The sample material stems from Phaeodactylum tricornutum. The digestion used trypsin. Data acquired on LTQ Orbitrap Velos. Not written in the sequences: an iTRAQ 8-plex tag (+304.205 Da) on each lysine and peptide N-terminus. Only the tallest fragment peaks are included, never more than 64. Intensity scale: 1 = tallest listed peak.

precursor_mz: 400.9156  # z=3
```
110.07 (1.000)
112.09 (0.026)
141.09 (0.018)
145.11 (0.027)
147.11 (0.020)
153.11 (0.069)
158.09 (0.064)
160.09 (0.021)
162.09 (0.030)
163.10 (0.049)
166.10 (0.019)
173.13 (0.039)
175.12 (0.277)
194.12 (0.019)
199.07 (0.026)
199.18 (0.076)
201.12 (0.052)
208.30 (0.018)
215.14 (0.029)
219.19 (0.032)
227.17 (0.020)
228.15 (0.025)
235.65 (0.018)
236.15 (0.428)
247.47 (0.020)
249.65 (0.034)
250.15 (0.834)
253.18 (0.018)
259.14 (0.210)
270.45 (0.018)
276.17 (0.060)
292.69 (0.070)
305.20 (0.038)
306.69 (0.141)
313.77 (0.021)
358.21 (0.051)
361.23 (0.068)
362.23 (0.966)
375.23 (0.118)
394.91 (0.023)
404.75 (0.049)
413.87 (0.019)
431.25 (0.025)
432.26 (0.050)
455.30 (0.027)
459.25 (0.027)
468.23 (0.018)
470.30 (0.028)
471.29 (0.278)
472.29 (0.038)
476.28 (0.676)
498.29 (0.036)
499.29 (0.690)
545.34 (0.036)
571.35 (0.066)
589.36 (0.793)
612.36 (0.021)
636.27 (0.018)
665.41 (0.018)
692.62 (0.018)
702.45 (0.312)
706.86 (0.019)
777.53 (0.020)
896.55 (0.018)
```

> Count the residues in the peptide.
It contains 8 residues.

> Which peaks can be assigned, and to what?
y(1) +R 175.12
y(2) +T 276.17
y(3) +V 375.23
y(4) +T 476.28
y(5) +L 589.36
y(6) +L 702.45
b(1) +G 362.23
b(2) +H 499.29
b(2)^2+ 250.15
b(3)^2+ +L 306.69
y(1)-NH3 158.09
y(2)-NH3 259.14
y(3)-NH3 358.21
y(4)-NH3 459.25
y(5)-H2O 571.35
b(5)-H2O^2+ 404.75
a(2) 471.29
prec-H2O^3+ 394.91
TV-CO internal 173.13
LL-CO internal 199.18
TV internal 201.12
LT internal 215.14
LL internal 227.17
immonium H 110.07
immonium R-NH3 112.09

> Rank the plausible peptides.
GHLLTVTR
Confidence in the match: high, 99%